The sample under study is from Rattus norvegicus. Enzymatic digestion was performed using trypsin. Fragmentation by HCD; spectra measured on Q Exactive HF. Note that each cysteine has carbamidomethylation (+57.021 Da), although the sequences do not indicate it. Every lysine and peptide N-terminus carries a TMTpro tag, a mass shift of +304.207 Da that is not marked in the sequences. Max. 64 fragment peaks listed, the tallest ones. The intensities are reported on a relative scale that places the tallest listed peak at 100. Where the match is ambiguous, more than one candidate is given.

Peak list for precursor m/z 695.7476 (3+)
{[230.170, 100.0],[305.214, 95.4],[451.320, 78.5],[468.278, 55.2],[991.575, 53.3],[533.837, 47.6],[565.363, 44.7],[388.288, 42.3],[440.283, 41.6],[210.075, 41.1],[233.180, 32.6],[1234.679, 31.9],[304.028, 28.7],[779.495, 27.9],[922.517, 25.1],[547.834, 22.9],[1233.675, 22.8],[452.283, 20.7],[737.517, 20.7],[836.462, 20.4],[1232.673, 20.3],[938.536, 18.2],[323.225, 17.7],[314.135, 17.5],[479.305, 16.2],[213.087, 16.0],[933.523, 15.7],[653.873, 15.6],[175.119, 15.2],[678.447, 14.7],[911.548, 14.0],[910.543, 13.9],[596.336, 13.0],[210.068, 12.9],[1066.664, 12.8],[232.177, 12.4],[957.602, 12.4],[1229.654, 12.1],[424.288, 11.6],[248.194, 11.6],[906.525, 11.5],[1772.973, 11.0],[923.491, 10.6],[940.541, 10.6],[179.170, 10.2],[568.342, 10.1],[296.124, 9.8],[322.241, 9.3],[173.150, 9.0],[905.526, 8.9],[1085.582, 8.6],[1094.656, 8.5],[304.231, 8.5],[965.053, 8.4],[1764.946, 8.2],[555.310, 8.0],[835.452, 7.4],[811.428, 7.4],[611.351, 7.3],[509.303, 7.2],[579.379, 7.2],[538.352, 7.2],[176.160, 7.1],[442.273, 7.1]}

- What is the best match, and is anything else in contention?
  KYGHPDTLNK
Confidence: confident

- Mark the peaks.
  451.320 y1+, 565.363 y2+, 678.447 y3+, 779.495 y4+, 991.575 y6+, 737.517 b1+, 957.602 b3+, 479.305 b3++, 1094.656 b4+, 547.834 b4++, 653.873 b6++, 1066.664 a4+, 296.124 int PDT-H2O, 314.135 int PDT, 305.214 intact tag